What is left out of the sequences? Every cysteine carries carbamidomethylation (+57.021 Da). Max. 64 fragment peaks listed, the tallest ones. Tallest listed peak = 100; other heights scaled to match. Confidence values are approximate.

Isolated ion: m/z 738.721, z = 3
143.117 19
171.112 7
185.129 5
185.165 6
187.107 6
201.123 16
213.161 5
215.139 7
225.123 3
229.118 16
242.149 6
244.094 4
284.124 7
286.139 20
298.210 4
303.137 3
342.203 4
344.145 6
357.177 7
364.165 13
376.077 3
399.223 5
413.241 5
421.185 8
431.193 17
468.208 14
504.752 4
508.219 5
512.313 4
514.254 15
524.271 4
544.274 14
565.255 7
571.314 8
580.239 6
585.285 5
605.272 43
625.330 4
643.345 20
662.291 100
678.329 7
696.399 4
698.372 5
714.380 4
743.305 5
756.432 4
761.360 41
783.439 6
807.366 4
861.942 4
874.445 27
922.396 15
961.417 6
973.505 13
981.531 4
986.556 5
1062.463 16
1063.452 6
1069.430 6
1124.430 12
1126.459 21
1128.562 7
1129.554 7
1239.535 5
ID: GIDLDIAPGEFLVLVGPSGCGK
Confidence in the match: 0.99
Mods: only the fixed ones | Monoisotopic mass: 2213.1402 Da | Bonds covered: 14 of 21 | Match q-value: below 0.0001 | Source protein: Histidinol phosphatase (B9G79_12615, A0A1Z3NA45) | Protein positions: 21-42
Peaks accounted for:
143.117 19 a2
171.112 7 b2
185.129 5 int. IA
185.165 6 int. LV-CO
187.107 6 y2-NH3
201.123 16 int. ID-CO
213.161 5 int. LV
215.139 7 unassigned
225.123 3 unassigned
229.118 16 int. ID
242.149 6 unassigned
244.094 4 unassigned
284.124 7 int. PGE
286.139 20 b3
298.210 4 unassigned
303.137 3 y6²⁺
342.203 4 int. IDL
344.145 6 int. DLD
357.177 7 unassigned
364.165 13 y3
376.077 3 unassigned
399.223 5 b4
413.241 5 int. LDIA
421.185 8 y4
431.193 17 int. PGEF
468.208 14 unassigned
504.752 4 unassigned
508.219 5 y5
512.313 4 unassigned
514.254 15 b5
524.271 4 unassigned
544.274 14 int. PGEFL
565.255 7 unassigned
571.314 8 unassigned
580.239 6 unassigned
585.285 5 unassigned
605.272 43 y6
625.330 4 unassigned
643.345 20 int. PGEFLV
662.291 100 y7
678.329 7 unassigned
696.399 4 unassigned
698.372 5 b7
714.380 4 unassigned
743.305 5 unassigned
756.432 4 unassigned
761.360 41 y8
783.439 6 unassigned
807.366 4 unassigned
861.942 4 unassigned
874.445 27 y9
922.396 15 unassigned
961.417 6 unassigned
973.505 13 y10
981.531 4 unassigned
986.556 5 unassigned
1062.463 16 unassigned
1063.452 6 unassigned
1069.430 6 unassigned
1124.430 12 unassigned
1126.459 21 unassigned
1128.562 7 b11
1129.554 7 unassigned
1239.535 5 unassigned

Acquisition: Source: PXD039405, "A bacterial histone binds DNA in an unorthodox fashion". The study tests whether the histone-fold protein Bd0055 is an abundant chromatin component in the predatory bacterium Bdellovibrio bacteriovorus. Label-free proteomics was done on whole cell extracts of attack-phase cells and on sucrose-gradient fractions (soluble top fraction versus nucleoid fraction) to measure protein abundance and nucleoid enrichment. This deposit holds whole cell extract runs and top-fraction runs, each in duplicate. The sample: organism: Bdellovibrio bacteriovorus; material: cells; extract: whole cell extract; method: Q Exactive, HCD, 120 min gradient. The proteins had been digested by trypsin. The spectra were recorded with HCD fragmentation.